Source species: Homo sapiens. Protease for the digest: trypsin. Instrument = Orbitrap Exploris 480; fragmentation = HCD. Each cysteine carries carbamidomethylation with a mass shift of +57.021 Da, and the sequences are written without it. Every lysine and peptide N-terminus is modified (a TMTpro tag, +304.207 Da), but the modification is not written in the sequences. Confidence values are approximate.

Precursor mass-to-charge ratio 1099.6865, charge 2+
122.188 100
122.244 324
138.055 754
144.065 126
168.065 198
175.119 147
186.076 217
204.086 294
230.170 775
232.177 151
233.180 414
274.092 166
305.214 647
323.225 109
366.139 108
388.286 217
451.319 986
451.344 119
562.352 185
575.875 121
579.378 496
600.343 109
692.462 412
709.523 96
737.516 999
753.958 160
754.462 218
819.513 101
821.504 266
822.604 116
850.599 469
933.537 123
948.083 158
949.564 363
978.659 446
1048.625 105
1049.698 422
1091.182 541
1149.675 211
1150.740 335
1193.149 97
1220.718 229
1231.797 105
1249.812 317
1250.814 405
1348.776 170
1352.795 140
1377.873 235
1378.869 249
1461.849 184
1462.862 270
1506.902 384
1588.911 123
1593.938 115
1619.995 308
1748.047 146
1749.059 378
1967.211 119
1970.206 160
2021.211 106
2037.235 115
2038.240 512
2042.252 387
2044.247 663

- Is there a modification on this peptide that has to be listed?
  Negative.

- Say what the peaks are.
  intact tag 305.214 | y_1 451.319 | y_2-NH3 562.352 | b_5++ 575.875 | y_2 579.378 | y_3 692.462 | a_1 709.523 | b_1 737.516 | b_8++ 753.958 | b_8++ iso1 754.462 | y_4 821.504 | a_2 822.604 | b_2 850.599 | y_5 949.564 | b_3 978.659 | y_6 1048.625 | b_4 1049.698 | precursor-NH3++ 1091.182 | y_7 1149.675 | b_5 1150.740 | y_8 1220.718 | b_6-H2O 1231.797 | b_6 1249.812 | b_6 iso1 1250.814 | y_9 1348.776 | b_7 1377.873 | b_7 iso1 1378.869 | y_10 1461.849 | y_10 iso1 1462.862 | b_8 1506.902 | b_9 1619.995 | b_10 1748.047

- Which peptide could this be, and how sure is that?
  KLQATVQELQK - 0.99

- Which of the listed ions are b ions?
  b1, b2, b3, b4, b5, b6, b7, b8, b9 and b10.

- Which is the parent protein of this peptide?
  Coronin-1A (CORO1A, P31146), residues 439 to 449.